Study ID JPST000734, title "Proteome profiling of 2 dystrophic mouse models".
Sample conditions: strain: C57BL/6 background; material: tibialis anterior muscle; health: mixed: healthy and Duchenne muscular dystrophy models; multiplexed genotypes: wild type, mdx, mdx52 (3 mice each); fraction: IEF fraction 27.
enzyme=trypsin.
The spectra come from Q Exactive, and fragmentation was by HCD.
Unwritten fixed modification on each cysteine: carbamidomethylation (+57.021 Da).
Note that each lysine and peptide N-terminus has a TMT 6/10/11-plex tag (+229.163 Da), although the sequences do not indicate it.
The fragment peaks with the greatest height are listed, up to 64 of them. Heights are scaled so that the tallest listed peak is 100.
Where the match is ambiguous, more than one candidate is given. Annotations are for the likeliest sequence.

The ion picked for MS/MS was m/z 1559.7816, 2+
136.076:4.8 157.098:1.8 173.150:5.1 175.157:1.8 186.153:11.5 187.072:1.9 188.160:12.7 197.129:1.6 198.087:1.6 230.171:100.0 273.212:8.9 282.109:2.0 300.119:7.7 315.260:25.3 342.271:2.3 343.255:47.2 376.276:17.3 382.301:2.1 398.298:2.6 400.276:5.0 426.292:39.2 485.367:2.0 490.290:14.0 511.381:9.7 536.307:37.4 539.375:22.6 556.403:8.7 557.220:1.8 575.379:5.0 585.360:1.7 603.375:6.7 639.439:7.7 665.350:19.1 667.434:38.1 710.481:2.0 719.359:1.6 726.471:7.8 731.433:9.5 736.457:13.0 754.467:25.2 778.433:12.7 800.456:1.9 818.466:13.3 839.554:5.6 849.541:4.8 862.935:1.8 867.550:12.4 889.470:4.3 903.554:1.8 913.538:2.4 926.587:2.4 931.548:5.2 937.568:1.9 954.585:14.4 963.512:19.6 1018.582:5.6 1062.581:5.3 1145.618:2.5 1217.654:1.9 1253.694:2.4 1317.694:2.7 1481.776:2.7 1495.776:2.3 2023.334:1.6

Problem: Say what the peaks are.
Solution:
  136.076 Imm-Y
  230.171 cleaved tag
  282.109 internal PSD-H2O
  300.119 internal PSD
  315.260 a(1)
  343.255 b(1)
  376.276 y(1)
  426.292 b(2)-CH4SO
  490.290 b(2)
  536.307 y(2)
  539.375 b(3)-CH4SO
  557.220 internal PSDAGE
  575.379 a(3)
  585.360 b(3)-H2O
  603.375 b(3)
  665.350 y(3)
  667.434 b(4)-CH4SO
  731.433 b(4)
  754.467 b(5)-CH4SO
  778.433 y(4)
  800.456 b(5)-H2O
  818.466 b(5)
  867.550 b(6)-CH4SO
  889.470 y(5)-NH3
  903.554 a(6)
  913.538 b(6)-H2O
  931.548 b(6)
  954.585 b(7)-CH4SO
  963.512 y(6)
  1018.582 b(7)
  1062.581 y(7)
  1145.618 y(8)-CH4SO
  1253.694 b(10)-CH4SO
  1317.694 b(10)

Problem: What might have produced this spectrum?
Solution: LM(ox)LQSISPSDAGEYTAM(ox)VGQLECK [0.99]

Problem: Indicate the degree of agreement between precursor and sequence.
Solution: Theory gives m/z 1559.7792; the error is then +1.6 ppm.

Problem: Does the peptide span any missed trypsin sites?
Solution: Count: 0.

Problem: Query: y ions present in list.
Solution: y1, y2, y3, y4, y6 and y7.

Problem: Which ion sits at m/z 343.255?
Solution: At m/z 343.255: b(1), corresponding to the first residue (L), charge 1+.